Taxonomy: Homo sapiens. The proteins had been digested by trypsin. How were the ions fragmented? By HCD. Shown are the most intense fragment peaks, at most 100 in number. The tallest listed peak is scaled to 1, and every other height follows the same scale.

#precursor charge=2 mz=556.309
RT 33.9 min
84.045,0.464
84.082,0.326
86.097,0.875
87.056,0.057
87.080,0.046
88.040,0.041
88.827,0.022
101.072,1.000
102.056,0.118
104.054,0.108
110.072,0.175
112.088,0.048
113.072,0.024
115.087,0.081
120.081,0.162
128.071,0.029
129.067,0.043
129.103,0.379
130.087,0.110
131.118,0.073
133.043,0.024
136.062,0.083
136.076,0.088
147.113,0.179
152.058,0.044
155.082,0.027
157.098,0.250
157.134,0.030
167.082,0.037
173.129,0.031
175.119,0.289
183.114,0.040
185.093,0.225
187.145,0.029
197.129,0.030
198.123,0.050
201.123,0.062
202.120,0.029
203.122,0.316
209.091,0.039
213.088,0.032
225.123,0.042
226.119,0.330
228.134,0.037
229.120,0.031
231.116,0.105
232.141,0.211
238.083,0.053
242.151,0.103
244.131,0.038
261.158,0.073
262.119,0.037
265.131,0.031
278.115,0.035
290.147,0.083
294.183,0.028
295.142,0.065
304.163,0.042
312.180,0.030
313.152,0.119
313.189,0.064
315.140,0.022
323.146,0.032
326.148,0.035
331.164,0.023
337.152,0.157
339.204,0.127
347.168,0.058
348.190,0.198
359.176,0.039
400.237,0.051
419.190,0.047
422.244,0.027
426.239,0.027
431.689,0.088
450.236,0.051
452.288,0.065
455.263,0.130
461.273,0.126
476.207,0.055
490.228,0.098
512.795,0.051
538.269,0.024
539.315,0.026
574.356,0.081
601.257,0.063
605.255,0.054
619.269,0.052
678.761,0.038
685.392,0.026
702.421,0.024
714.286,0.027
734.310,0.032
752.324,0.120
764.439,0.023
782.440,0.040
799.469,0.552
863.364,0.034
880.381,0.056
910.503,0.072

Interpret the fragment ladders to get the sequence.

At charge 2+, a precursor m/z of 556.309 gives a neutral mass of 1110.603 Da.

The y-ion series, read from the C-terminus, with a start of 19.018 (water plus a proton):
y1 147.113: +128.095 = K
y2 261.158: +114.045 = N
y3 348.190: +87.032 = S
y4 461.273: +113.083 = L/I
y5 574.356: +113.083 = L/I
y6 702.421: +128.065 = Q
y7 799.469: +97.048 = P
Intact peptide (MH+) less the final y ion: 312.14 = a stretch that the mass alone does not identify

b ladder as read from the N-terminus, with a proton (1.007) as the base:
b2 185.093: +184.086 = a gap (could be P + S, in either order)
b3 313.152: +128.059 = Q
b5 538.269: +225.117 = a gap (could be P + Q, in either order)
b7 764.439: +226.170 = tentatively L/I + L/I
The gap from the last b ion to the whole peptide (MH+, less water) is 329.16, which corresponds to a stretch that the mass alone does not identify

Result: [184.086]QPQLLSNK, incomplete where a mass is shown. I and L are not distinguished.

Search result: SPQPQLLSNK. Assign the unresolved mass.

184.086 = SP (calculated 184.085)
The whole peptide comes to 1110.603 Da, against 1110.603 measured.

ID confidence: 99%
Peak identities:
84.045: imm. Q-NH3
84.082: imm. K-NH3
86.097: imm. L/I
87.056: imm. N
101.072: imm. Q
129.103: y1-H2O
130.087: y1-NH3
147.113: y1
157.098: a2
167.082: b2-H2O
185.093: b2
244.131: y2-NH3
261.158: y2
295.142: b3-H2O
313.152: b3
331.164: y3-NH3
339.204: int. PQL
348.190: y3
400.237: y7++
452.288: int. PQLL
455.263: y8-H2O++
461.273: y4
512.795: y9++
538.269: b5
574.356: y5
685.392: y6-NH3
702.421: y6
764.439: b7
782.440: y7-NH3
799.469: y7
910.503: y8-NH3